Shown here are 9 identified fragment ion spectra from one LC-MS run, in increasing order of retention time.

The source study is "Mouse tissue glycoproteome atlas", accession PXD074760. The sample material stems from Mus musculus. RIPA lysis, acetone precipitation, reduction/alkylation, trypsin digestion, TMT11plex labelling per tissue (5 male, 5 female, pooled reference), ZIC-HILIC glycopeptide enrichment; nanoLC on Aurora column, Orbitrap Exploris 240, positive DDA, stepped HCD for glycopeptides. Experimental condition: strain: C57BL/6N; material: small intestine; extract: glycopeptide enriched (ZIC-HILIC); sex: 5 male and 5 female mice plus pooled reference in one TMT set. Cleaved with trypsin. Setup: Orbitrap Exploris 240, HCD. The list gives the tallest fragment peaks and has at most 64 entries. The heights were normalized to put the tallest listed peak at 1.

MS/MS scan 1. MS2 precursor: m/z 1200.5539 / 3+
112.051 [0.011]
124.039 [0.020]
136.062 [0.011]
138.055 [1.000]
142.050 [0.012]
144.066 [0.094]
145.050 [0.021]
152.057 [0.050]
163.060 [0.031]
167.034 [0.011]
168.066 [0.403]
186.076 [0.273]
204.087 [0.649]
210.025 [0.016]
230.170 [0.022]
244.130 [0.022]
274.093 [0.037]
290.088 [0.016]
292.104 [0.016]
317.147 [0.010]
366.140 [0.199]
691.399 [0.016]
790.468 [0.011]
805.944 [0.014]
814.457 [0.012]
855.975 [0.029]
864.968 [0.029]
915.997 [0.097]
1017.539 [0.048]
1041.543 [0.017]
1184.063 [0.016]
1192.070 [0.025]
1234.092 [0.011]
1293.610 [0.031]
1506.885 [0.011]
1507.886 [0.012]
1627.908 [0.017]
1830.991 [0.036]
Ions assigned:
b4	691.399
b5 +V	790.468
HexNAc fragment	138.055
HexNAc fragment	144.066
HexNAc-2H2O	168.066
HexNAc-H2O	186.076
HexNAc	204.087
HexHexNAc	366.140
Y0^2	814.457
Y1^2	915.997
Y2^2	1017.539
Y0	1627.908
Y1	1830.991
tag ion	230.170
Top hit: [TMT6plex]-SQFVVSSNSSK[TMT6plex] with an N-glycan of about 1972 Da, composition not settled
Confidence: good, 90%
Runners-up: none in contention

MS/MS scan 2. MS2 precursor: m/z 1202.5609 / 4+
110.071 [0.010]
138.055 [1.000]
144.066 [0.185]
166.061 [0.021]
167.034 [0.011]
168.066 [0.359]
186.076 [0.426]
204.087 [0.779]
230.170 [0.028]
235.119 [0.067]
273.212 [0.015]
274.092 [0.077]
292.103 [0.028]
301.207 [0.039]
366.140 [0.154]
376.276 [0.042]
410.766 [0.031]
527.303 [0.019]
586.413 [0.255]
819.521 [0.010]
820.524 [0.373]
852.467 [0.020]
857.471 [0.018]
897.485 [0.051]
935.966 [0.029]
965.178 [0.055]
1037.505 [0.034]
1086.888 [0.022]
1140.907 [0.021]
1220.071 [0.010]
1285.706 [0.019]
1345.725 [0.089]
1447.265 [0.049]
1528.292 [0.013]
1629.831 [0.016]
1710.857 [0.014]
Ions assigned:
y1 +K[TMT6plex]	376.276
y3 +PI	586.413
y5 +PH	820.524
y5^2	410.766
b1 +[TMT6plex]-A	301.207
b3 +PE	527.303
b6 +PVE	852.467
a1	273.212
HexNAc fragment	138.055
HexNAc fragment	144.066
HexNAc-2H2O	168.066
HexNAc-H2O	186.076
HexNAc	204.087
NeuAc-H2O	274.092
NeuAc	292.103
HexHexNAc	366.140
Y1^3	897.485
Y2^3	965.178
Y1^2	1345.725
Y2^2	1447.265
Y3^2	1528.292
int(PH)	235.119
immonium H	110.071
tag ion	230.170
Top hit: [TMT6plex]-APEPVEIREN[Glycan:HexNAc6Hex5NeuAc1]STDPHPIK[TMT6plex]
Confidence: good, 90%
Runners-up: none in contention

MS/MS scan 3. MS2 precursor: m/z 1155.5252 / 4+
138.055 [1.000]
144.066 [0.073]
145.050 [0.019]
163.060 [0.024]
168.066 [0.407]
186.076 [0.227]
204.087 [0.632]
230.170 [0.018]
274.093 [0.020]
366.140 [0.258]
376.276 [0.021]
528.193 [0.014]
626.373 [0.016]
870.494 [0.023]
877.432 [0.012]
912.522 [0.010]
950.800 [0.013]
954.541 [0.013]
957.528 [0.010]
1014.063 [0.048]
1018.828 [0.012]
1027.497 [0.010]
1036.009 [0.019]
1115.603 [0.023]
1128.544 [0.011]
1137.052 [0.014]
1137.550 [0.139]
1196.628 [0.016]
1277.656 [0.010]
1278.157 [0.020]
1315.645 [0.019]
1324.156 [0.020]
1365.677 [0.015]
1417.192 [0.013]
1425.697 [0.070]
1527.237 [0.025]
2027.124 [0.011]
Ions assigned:
y1 +K[TMT6plex]	376.276
y3 +SY	626.373
y6 +SPF	957.528
HexNAc fragment	138.055
HexNAc fragment	144.066
HexNAc-2H2O	168.066
HexNAc-H2O	186.076
HexNAc	204.087
HexHexNAc	366.140
Hex2HexNAc	528.193
Y1^3	950.800
Y0^2	1324.156
Y1^2	1425.697
Y2^2	1527.237
tag ion	230.170
Top hit: [TMT6plex]-LRNPC[Carbamidomethyl]TSEQNC[Carbamidomethyl]TSPFSYK[TMT6plex], glycosylated (about 1972 Da of glycan, composition uncertain)
Confidence: good, 90%
Runners-up: none in contention

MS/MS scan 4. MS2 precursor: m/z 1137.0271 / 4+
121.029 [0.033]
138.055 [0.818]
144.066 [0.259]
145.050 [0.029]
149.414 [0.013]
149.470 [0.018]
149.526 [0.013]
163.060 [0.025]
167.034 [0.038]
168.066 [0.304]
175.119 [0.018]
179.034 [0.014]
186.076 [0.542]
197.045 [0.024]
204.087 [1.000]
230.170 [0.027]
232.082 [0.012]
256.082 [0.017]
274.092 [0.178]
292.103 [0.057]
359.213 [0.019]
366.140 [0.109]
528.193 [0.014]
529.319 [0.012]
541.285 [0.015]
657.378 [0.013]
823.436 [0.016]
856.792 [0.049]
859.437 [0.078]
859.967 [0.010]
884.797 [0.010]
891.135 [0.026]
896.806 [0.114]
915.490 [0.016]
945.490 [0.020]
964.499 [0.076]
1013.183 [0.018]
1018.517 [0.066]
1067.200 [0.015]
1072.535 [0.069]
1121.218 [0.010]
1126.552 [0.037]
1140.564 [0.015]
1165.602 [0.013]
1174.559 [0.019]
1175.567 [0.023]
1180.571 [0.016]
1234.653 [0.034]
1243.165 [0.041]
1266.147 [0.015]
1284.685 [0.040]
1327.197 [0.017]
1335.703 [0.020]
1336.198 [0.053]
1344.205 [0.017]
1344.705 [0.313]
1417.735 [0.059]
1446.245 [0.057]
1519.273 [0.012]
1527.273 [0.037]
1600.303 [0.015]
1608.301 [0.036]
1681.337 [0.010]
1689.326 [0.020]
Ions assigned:
y1 +R	175.119
y5	541.285
b1 +[TMT6plex]-E	359.213
b3 +GL	529.319
b4 +Q	657.378
b6 +SD	859.437
b8 +WE	1174.559
HexNAc fragment	138.055
HexNAc fragment	144.066
HexNAc-2H2O	168.066
HexNAc-H2O	186.076
HexNAc	204.087
NeuAc-H2O	274.092
NeuAc	292.103
HexHexNAc	366.140
Hex2HexNAc	528.193
Y1^3	896.806
Y1+Fuc^3	945.490
Y2+Fuc^3	1013.183
Y3^3	1018.517
Y4^3	1072.535
Y5^3	1126.552
Y0^2	1243.165
Y1^2	1344.705
Y1+Fuc^2	1417.735
Y2^2	1446.245
Y2+Fuc^2	1519.273
Y3^2	1527.273
Y4^2	1608.301
Y5^2	1689.326
tag ion	230.170
b8 13C	1175.567
Top hit: [TMT6plex]-EGLQSDWEVSK[TMT6plex]IN[Glycan:HexNAc4Hex5Fuc1NeuAc1]GTHAR
Confidence: good, 90%
Runners-up: none in contention

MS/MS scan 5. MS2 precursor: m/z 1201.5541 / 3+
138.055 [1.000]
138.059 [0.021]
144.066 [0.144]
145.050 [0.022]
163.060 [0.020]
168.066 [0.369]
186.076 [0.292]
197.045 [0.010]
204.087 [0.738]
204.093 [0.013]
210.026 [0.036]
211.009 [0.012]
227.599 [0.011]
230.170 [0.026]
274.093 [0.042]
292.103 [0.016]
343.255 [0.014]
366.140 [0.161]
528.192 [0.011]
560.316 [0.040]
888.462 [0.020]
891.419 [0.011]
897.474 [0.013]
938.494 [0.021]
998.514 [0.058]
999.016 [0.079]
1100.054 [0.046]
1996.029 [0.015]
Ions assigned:
y6	560.316
y9 +SED	891.419
b1 +[TMT6plex]-I	343.255
HexNAc fragment	138.055
HexNAc fragment	144.066
HexNAc-2H2O	168.066
HexNAc-H2O	186.076
HexNAc	204.087
HexHexNAc	366.140
Hex2HexNAc	528.192
Y1^2	998.514
Y2^2	1100.054
Y1	1996.029
tag ion	230.170
Y1^2 13C	999.016
Top hit: [TMT6plex]-IFQANVSEDAAVGSR plus an N-glycan near 1810 Da; its composition is open
Confidence: good, 90%
Runners-up: none in contention

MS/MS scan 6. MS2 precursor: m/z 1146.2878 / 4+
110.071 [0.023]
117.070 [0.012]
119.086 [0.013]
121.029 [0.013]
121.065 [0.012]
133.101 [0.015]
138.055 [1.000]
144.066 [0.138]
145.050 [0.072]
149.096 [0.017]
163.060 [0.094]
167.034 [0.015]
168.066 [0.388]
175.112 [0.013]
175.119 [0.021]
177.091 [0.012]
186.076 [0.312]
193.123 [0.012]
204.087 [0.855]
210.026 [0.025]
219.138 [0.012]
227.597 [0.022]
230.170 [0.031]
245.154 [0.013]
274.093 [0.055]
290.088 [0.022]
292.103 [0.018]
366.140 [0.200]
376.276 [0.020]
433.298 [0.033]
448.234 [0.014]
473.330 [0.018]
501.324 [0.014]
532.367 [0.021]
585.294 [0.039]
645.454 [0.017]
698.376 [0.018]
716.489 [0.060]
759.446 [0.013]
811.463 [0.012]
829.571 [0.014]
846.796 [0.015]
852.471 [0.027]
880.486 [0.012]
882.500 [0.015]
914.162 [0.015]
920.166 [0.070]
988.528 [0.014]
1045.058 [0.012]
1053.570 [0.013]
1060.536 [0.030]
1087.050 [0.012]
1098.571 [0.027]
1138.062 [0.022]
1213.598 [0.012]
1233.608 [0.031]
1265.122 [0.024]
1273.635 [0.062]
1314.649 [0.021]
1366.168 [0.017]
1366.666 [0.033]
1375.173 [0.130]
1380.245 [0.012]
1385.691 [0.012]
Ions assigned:
y1 +K[TMT6plex]	376.276
y2 +G	433.298
y3 +V	532.367
y4 +L	645.454
y5 +A	716.489
y6 +I	829.571
b5	759.446
y17-18^2	1053.570
HexNAc fragment	138.055
HexNAc fragment	144.066
HexNAc-2H2O	168.066
HexNAc-H2O	186.076
HexNAc	204.087
HexHexNAc	366.140
Y0^3	852.471
Y1^3	920.166
immonium H	110.071
tag ion	230.170
Top hit: [TMT6plex]-TTLVDNNTWNNSHIALVGK[TMT6plex] with an N-glycan of about 2027 Da, composition not settled
Confidence: good, 90%
Runners-up: none in contention

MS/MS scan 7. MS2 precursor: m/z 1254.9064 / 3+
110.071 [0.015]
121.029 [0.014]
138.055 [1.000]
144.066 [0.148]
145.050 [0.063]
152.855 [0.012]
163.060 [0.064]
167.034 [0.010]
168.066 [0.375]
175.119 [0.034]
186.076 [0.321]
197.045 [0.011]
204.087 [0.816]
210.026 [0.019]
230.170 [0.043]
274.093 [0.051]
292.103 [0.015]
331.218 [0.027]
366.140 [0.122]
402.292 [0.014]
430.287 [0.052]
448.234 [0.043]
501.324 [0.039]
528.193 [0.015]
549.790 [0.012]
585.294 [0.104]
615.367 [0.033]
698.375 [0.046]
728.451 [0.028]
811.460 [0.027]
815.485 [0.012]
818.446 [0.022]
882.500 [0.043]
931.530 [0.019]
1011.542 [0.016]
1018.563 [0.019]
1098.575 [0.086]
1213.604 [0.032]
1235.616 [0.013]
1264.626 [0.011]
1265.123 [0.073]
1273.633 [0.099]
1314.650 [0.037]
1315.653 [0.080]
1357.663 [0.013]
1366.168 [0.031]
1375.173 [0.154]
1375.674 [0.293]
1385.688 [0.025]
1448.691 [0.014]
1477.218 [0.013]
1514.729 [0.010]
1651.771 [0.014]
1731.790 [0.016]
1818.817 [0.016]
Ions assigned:
y1 +R	175.119
y3 +C[Carbamidomethyl]L	448.234
y4 +H	585.294
y5 +I	698.375
y6 +L	811.460
y7 +A	882.500
y8 +E	1011.542
y9 +S	1098.575
y9^2	549.790
y10 +D	1213.604
y11 +T	1314.650
y12 +A	1385.688
y13 +E	1514.729
y15 +GC[Carbamidomethyl]	1731.790
y16 +S	1818.817
b1 +[TMT6plex]-T	331.218
b2 +V	430.287
b3 +A	501.324
b4 +N	615.367
b5 +L	728.451
b6 +S	815.485
b12	1448.691
b11-18	1315.653
a2	402.292
HexNAc fragment	138.055
HexNAc fragment	144.066
HexNAc-2H2O	168.066
HexNAc-H2O	186.076
HexNAc	204.087
HexHexNAc	366.140
Hex2HexNAc	528.193
Y0^2	1273.633
Y1^2	1375.173
immonium H	110.071
tag ion	230.170
Y1^2 13C	1375.674
Top hit: [TMT6plex]-TVANLSGC[Carbamidomethyl]EATDSEALIHC[Carbamidomethyl]LR carrying about 1216 Da of N-glycan of unsettled composition
Confidence: good, 90%
Runners-up: none in contention

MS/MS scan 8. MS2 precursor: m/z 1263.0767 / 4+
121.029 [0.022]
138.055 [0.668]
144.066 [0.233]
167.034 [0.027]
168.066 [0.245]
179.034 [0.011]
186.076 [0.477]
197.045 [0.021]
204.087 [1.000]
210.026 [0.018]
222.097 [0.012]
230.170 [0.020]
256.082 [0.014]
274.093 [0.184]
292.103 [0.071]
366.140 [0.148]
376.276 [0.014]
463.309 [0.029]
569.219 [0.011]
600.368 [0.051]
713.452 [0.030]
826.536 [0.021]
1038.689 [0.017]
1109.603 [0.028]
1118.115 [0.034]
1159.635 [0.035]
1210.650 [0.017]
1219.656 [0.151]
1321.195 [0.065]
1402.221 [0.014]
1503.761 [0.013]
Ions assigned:
y1 +K[TMT6plex]	376.276
y2 +S	463.309
y3 +H	600.368
y4 +I	713.452
y5 +I	826.536
y7 +VI	1038.689
HexNAc fragment	138.055
HexNAc fragment	144.066
HexNAc-2H2O	168.066
HexNAc-H2O	186.076
HexNAc	204.087
NeuAc-H2O	274.093
NeuAc	292.103
HexHexNAc	366.140
Y0^2	1118.115
Y1^2	1219.656
Y2^2	1321.195
Y3^2	1402.221
tag ion	230.170
Top hit: [TMT6plex]-FTC[Carbamidomethyl]NQTTDVIIIHSK[TMT6plex], glycosylated (about 2814 Da of glycan, composition uncertain)
Confidence: good, 90%
Runners-up: none in contention

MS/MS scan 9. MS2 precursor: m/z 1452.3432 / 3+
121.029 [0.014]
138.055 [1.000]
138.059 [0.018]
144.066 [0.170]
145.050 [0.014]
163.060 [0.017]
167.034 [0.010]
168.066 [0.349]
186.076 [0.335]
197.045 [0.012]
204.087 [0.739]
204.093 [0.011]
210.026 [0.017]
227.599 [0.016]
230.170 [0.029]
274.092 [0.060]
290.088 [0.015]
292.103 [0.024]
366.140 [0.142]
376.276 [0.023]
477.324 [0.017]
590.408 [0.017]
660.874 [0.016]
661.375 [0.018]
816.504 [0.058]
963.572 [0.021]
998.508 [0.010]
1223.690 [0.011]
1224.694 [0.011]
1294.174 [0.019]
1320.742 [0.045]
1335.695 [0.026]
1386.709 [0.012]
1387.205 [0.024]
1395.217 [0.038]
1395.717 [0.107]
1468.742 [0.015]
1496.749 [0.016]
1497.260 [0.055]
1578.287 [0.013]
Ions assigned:
y1 +K[TMT6plex]	376.276
y2 +T	477.324
y3 +L	590.408
y5 +PE	816.504
y6 +F	963.572
y8 +PY	1223.690
y9 +P	1320.742
y9^2	660.874
HexNAc fragment	138.055
HexNAc fragment	144.066
HexNAc-2H2O	168.066
HexNAc-H2O	186.076
HexNAc	204.087
HexHexNAc	366.140
Y1^2	1395.217
Y2^2	1496.749
tag ion	230.170
y9^2 13C	661.375
y8 13C	1224.694
Y1^2 13C	1395.717
Top hit: [TMT6plex]-C[Carbamidomethyl]RNDTLNYPPYFPELTK[TMT6plex], glycosylated (about 1769 Da of glycan, composition uncertain)
Confidence: good, 90%
Runners-up: none in contention